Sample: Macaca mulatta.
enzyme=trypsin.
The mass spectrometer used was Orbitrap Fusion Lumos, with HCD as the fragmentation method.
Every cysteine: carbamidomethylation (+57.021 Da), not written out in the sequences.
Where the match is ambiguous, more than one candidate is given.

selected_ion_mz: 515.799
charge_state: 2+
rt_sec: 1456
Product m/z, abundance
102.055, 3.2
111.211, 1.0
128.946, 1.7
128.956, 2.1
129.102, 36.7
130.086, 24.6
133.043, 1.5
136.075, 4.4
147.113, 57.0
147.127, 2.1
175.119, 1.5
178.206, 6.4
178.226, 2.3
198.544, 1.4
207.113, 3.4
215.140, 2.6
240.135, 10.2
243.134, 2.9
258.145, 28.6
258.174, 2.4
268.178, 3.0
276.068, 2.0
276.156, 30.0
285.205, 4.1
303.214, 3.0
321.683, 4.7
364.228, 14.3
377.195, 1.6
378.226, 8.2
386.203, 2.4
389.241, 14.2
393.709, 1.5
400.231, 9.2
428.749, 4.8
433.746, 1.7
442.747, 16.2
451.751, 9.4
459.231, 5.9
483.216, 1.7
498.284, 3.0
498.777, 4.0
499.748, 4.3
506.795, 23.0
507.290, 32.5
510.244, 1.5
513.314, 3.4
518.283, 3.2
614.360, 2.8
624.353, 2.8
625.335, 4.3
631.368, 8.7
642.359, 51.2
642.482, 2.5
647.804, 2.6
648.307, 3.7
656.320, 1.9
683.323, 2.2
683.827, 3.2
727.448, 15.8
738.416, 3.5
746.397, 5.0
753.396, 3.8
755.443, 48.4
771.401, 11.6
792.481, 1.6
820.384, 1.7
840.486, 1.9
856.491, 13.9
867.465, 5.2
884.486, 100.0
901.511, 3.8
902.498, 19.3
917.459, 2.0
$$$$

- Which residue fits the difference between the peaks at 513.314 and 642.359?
  Measured gap 129.045 versus residue mass 129.043: a match to glutamate (E).

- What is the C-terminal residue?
  The residue is lysine (K).

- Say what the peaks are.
  147.11 y_1; 276.16 y_2; 389.24 y_3; 518.28 y_4; 631.37 y_5; 746.40 y_6; 902.50 y_7; 451.75 y_7++; 285.21 b_2; 400.23 b_3; 513.31 b_4; 642.36 b_5; 321.68 b_5++; 755.44 b_6; 378.23 b_6++; 884.49 b_7; 442.75 b_7++; 129.10 y_1-H2O; 130.09 y_1-NH3; 258.15 y_2-H2O; 268.18 b_2-NH3; 624.35 b_5-H2O; 625.34 b_5-NH3; 738.42 b_6-NH3; 867.47 b_7-NH3; 433.75 b_7-H2O++; 614.36 a_5; 727.45 a_6; 856.49 a_7; 506.80 parent-H2O++; 507.29 parent-NH3++; 215.14 internal-LE-CO; 243.13 internal-LE; 102.06 E immonium

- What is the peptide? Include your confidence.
  * KRDLEIEK	almost certain, 99%